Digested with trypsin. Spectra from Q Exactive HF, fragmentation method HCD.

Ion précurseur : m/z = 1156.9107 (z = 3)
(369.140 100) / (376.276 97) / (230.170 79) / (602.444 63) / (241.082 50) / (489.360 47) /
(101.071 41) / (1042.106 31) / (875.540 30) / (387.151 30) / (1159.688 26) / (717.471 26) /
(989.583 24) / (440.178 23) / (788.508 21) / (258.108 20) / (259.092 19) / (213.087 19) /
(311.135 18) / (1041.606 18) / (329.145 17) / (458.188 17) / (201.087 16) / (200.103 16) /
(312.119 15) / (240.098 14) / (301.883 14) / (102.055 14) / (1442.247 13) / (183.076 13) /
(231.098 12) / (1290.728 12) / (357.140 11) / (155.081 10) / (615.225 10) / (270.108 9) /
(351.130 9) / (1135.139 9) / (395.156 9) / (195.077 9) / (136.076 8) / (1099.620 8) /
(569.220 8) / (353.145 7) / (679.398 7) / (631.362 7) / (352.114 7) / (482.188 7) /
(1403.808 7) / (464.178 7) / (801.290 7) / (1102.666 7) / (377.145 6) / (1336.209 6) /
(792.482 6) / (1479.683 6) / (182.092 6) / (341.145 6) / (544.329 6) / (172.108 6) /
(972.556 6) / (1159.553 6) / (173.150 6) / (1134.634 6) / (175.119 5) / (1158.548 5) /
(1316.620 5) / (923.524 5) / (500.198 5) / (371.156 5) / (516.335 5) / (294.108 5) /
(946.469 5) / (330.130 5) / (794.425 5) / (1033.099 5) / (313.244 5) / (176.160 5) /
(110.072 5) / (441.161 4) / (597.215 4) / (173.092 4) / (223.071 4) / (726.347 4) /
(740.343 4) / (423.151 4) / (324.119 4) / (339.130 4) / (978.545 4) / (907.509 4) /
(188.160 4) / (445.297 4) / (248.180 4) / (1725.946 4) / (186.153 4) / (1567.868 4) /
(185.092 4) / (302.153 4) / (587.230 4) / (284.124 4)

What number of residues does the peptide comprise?
The peptide has 28 residues.

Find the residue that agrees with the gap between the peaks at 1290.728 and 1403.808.
The residue matching the gap of 113.080 is leucine or isoleucine (L/I), residue mass 113.084.

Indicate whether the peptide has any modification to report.
Yes, the peptide bears a TMT 6/10/11-plex tag on K14 and a TMT 6/10/11-plex tag on K28.

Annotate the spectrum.
  101.071 Q immonium
  102.055 a1
  136.076 Y immonium
  172.108 int(QA-CO)
  173.092 int(AE-CO)
  183.076 int(AE-H2O)
  185.092 int(PD-CO)
  200.103 int(QA)
  201.087 int(AE)
  213.087 int(PD)
  230.170 cleaved tag
  231.098 a2
  240.098 int(EQ-H2O)
  241.082 b2-H2O
  258.108 int(EQ)
  259.092 b2
  270.108 int(PDG)
  302.153 int(LMG)
  311.135 int(EQA-H2O)
  329.145 int(EQA)
  369.140 b3-H2O
  371.156 int(PDGT)
  376.276 y1
  387.151 b3
  440.178 b4-H2O
  441.161 b4-NH3
  445.297 int(K(+229.16)S)
  458.188 b4
  489.360 y2
  500.198 int(PDGTE)
  516.335 int(K(+229.16)SA)
  544.329 int(ADK(+229.16))
  569.220 b5-H2O
  587.230 b5
  602.444 y3
  615.225 int(PDGTED)
  631.362 int(ADK(+229.16)S)
  679.398 int(K(+229.16)SAY)
  717.471 y4
  788.508 y5
  875.540 y6
  972.556 y7-NH3
  989.583 y7
  1033.099 y15-NH3++
  1041.606 y15++
  1042.106 y15++ isotope
  1102.666 y8
  1134.634 y17++
  1135.139 y17++ isotope
  1159.688 y9
  1290.728 y10
  1403.808 y11

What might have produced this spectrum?
EEQAEPDGTEDADK(+229.16)SAYLMGLNSADLLK(+229.16) [almost certain]

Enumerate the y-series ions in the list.
y1, y2, y3, y4, y5, y6, y7, y8, y9, y10, y11, y15 and y17.

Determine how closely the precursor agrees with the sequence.
Compared with the calculated m/z (1156.9079), the error amounts to +2.4 ppm.